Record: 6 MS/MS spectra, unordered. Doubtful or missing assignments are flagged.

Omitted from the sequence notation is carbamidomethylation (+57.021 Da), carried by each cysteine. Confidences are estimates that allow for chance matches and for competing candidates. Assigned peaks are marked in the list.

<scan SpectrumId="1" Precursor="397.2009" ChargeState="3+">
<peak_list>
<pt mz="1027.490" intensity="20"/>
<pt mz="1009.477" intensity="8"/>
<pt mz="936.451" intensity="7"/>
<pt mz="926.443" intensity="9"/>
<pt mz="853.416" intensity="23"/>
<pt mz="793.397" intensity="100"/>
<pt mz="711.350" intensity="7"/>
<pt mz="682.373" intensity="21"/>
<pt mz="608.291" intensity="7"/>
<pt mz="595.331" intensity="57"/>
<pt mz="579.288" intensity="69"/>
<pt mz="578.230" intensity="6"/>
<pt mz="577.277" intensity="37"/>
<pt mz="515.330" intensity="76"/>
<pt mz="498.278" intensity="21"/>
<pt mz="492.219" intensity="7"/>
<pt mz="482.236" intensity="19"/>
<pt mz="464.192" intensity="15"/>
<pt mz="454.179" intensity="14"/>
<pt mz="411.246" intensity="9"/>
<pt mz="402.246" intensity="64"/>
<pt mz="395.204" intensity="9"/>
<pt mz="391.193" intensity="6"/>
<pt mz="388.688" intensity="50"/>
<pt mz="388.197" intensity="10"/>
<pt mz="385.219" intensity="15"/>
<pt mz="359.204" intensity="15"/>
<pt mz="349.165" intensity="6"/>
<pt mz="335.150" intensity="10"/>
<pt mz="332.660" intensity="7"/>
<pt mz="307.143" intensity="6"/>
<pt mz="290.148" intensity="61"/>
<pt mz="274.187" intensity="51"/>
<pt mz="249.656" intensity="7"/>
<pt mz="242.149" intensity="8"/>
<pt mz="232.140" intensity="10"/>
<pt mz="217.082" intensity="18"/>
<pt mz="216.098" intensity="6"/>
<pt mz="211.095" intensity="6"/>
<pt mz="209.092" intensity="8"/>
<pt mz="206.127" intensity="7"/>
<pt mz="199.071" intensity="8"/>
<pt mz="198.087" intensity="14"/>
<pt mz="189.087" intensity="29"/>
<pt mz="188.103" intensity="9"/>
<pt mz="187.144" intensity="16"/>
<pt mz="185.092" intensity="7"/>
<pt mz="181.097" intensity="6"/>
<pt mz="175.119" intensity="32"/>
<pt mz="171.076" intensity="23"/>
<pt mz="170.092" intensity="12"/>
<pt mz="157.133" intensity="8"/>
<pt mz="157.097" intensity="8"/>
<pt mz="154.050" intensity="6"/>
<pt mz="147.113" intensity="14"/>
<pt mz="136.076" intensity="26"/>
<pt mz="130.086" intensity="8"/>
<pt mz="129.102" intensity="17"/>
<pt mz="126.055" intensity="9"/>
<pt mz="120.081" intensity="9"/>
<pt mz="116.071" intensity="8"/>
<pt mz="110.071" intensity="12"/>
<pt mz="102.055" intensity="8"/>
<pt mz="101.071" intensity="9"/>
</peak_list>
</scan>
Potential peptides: no confident match

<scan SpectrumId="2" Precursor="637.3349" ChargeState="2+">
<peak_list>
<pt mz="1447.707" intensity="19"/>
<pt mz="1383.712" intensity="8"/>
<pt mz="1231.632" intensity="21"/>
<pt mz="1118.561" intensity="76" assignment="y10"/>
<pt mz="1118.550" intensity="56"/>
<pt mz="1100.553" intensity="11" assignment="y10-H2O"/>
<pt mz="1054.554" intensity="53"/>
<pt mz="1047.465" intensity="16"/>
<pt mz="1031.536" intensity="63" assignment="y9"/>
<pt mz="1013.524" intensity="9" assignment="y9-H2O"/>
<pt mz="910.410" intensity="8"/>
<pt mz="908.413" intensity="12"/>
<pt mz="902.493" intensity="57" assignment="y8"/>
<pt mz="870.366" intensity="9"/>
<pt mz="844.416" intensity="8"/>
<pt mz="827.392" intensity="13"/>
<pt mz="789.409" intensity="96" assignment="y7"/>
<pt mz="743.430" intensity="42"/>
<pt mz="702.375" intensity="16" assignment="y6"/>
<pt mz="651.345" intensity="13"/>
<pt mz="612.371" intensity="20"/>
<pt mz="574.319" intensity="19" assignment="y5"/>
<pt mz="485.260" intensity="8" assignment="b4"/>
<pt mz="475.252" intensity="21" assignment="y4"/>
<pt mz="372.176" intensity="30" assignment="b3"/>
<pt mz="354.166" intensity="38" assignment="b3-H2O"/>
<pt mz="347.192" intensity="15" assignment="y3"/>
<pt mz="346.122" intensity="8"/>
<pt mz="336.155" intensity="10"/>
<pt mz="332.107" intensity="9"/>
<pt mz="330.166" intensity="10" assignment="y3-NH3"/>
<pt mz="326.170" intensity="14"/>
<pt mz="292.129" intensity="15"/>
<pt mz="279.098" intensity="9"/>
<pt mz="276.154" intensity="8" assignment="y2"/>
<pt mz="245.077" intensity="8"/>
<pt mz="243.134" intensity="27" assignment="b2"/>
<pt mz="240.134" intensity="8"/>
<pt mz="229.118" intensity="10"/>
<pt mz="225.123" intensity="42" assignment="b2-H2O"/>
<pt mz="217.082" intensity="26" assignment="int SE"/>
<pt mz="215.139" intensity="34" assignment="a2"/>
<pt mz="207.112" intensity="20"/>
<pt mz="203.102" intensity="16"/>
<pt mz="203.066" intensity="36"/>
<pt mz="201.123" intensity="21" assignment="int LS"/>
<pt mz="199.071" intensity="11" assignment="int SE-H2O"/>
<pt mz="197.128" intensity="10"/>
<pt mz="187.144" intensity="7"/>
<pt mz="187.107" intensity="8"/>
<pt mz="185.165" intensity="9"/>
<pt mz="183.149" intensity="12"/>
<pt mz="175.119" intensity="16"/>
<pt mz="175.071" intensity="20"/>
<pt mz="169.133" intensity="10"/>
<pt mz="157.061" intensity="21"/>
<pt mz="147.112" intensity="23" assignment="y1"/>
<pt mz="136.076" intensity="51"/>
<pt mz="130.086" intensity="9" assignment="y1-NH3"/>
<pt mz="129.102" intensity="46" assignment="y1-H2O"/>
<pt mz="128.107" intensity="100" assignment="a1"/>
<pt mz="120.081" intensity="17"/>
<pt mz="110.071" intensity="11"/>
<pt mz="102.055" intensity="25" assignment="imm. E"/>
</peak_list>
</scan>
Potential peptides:
  [+42.0106]-LSELSQVQAEK 0.85

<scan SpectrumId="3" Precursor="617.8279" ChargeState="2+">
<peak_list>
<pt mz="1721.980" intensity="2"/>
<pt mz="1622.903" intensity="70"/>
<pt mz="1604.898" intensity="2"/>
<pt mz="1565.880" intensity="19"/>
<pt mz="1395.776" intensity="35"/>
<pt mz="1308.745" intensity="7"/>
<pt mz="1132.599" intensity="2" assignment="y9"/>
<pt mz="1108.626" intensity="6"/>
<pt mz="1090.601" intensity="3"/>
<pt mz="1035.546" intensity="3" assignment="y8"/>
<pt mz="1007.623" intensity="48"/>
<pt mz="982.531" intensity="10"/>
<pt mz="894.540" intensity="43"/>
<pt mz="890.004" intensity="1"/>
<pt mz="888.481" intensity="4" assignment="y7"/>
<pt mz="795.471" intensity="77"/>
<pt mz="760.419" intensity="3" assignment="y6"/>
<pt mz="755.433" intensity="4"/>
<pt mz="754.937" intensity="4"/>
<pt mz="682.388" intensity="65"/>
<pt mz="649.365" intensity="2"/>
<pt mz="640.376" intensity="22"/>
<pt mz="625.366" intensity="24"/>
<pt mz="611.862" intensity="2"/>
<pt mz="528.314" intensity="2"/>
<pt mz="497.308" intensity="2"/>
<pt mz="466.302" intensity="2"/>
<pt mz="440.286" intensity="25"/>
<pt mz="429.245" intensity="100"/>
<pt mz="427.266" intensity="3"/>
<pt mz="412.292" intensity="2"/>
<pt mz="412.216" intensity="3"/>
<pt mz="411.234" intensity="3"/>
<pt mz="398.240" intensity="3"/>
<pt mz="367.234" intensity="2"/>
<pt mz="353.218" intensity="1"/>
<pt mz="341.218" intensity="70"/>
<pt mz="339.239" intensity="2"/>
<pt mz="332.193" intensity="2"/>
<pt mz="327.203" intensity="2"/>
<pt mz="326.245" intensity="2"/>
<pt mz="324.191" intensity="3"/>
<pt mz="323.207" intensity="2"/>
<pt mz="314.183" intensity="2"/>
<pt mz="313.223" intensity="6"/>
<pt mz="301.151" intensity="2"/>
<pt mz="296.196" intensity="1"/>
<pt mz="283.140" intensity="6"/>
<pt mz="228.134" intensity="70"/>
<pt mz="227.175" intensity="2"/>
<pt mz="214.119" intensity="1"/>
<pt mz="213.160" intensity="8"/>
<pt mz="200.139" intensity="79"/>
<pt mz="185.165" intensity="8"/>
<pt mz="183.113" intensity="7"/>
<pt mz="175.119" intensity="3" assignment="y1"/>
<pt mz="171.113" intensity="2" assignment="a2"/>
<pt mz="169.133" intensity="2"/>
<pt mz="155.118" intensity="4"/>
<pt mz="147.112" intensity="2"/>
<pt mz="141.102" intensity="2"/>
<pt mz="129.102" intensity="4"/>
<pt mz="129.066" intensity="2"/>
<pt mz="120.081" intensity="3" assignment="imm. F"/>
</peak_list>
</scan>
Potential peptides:
  TPFQLETLER isolated at M+1 0.55

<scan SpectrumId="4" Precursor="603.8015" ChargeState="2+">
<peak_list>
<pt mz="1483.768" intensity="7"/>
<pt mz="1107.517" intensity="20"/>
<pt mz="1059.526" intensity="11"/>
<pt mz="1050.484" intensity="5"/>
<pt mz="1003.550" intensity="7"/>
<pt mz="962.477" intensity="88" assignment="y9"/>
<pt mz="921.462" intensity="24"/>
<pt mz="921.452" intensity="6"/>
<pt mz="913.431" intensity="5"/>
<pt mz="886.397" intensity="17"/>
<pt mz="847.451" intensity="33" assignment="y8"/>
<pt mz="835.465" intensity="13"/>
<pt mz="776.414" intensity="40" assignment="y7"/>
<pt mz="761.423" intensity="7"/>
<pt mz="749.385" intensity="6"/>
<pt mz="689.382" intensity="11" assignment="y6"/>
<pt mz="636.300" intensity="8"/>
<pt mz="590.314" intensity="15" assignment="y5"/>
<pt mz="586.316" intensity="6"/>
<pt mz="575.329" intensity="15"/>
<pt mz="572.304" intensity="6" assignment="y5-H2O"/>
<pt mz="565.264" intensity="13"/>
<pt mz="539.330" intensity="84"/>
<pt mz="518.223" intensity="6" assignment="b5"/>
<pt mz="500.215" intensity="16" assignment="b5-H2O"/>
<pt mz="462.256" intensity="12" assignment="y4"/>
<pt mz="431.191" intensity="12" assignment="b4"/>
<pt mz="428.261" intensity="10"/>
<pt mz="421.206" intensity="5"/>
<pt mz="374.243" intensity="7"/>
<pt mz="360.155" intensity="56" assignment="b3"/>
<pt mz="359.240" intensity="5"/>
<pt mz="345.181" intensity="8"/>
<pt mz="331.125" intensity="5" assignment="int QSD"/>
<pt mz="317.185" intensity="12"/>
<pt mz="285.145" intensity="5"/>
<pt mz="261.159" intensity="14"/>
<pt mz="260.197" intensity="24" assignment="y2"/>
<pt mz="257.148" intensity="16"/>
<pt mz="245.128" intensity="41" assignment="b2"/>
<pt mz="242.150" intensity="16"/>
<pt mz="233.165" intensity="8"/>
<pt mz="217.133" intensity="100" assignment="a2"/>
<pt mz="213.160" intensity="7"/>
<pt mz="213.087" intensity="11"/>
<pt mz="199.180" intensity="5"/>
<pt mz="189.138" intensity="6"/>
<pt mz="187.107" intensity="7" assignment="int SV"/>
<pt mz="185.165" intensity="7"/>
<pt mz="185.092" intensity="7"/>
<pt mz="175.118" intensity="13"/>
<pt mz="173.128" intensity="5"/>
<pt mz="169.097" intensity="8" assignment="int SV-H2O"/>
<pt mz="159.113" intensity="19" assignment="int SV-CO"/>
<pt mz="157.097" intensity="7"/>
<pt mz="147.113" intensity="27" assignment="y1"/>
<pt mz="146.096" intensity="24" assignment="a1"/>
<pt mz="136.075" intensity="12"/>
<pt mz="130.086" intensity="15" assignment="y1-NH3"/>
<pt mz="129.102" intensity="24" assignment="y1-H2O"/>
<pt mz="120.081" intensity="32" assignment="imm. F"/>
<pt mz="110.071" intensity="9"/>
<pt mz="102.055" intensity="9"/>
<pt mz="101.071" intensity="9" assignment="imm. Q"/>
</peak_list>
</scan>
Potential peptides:
  [+26.0157]-FADASVQSDIK 0.80

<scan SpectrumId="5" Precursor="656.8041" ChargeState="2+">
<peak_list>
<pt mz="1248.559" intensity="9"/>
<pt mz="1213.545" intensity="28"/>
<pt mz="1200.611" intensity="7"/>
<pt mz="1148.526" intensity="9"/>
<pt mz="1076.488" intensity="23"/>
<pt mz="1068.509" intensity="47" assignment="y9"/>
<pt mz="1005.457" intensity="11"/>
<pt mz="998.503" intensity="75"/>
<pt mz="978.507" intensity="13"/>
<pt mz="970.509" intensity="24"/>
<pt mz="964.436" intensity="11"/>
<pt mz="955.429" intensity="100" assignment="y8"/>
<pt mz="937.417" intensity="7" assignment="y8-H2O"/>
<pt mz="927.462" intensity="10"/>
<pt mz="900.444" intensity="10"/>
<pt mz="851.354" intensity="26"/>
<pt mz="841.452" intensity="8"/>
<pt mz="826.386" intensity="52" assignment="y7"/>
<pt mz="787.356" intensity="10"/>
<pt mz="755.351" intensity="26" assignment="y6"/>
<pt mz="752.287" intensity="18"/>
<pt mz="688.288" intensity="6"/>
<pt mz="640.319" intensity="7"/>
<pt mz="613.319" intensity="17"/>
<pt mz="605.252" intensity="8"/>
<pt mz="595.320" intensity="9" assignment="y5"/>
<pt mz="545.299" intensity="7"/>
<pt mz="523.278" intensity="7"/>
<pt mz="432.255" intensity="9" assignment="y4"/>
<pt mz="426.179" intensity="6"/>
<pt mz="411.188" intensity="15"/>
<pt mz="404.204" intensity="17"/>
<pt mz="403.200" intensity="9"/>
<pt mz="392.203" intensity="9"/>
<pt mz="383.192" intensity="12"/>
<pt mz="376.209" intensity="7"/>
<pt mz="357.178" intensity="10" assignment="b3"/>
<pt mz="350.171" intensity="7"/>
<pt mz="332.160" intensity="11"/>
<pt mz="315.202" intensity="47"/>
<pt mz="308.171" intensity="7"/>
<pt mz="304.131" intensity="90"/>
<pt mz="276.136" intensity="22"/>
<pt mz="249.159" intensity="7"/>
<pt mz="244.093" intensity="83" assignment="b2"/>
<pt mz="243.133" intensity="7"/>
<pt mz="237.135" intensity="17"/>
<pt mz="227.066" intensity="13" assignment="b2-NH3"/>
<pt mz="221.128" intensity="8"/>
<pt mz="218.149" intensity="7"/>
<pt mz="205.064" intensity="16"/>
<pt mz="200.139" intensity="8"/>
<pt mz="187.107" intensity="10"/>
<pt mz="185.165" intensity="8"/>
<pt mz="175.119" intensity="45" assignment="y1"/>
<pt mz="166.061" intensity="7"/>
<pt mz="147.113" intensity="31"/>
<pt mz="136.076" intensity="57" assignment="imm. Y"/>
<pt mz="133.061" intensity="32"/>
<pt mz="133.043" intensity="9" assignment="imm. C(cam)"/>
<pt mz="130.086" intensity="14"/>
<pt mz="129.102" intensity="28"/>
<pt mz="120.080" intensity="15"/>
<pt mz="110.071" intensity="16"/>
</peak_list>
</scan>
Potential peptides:
  DQIEACYSAVR isolated at M+1 0.99

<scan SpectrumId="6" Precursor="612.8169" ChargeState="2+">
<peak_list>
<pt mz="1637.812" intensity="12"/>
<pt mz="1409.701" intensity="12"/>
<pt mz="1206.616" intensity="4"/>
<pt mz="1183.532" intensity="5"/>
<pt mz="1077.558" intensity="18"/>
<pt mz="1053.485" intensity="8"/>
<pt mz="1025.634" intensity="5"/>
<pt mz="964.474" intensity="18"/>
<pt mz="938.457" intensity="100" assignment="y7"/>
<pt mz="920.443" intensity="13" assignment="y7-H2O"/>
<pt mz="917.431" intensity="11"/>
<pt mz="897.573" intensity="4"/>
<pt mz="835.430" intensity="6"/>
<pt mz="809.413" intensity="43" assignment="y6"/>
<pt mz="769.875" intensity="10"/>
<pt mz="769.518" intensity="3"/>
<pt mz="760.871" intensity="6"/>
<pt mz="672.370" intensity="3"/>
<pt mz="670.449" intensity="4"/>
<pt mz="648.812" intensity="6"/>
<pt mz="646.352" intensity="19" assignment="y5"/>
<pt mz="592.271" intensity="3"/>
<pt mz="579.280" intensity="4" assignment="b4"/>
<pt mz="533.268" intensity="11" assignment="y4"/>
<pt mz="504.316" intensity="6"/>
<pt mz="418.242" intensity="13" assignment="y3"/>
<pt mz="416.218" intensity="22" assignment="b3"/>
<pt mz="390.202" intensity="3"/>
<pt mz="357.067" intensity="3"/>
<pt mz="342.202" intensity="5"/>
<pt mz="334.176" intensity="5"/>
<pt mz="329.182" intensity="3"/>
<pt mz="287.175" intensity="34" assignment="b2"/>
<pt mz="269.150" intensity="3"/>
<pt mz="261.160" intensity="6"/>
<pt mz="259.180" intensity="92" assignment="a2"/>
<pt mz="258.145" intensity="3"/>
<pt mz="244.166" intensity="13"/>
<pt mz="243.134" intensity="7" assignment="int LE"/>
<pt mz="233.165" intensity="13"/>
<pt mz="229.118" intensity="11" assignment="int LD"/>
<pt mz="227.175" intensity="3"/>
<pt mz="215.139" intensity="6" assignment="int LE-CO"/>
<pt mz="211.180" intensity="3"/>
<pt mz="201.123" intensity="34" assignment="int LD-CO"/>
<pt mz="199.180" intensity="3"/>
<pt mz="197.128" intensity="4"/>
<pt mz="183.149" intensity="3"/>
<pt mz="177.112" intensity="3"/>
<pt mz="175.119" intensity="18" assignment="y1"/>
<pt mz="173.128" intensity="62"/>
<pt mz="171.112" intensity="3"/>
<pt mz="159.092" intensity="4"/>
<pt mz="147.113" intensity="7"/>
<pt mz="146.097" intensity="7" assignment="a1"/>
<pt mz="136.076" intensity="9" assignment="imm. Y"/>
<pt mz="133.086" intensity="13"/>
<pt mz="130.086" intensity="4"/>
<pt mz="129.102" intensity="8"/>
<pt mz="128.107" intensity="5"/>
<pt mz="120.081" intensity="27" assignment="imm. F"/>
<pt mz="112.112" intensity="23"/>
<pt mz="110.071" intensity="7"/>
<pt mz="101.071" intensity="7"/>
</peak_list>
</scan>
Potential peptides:
  [+26.0157]-FLEYLDKDR 0.30

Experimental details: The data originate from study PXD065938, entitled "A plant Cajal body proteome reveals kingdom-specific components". Species of origin: Nicotiana benthamiana. The peptides come from proteins digested with trypsin. Fragment m/z values are singly charged equivalents where a charge could be assigned, and as recorded otherwise.